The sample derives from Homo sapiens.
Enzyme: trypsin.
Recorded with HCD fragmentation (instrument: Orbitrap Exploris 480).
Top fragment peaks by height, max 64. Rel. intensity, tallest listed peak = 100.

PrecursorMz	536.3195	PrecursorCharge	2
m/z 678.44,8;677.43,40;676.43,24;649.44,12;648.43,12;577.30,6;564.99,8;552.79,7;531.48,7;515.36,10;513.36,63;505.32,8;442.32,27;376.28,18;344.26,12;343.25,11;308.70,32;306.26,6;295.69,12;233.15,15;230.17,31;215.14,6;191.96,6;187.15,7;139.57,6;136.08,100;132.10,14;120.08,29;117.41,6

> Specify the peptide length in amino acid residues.
Residue count: 7.

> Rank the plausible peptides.
[TMT6plex]-LVAYYTL
P(correct): 99%

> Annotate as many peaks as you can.
  132.10 y1
  136.08 Y immonium
  215.14 y2-H2O
  230.17 intact tag
  233.15 y2
  343.25 b1
  442.32 b2
  513.36 b3
  648.43 a4
  676.43 b4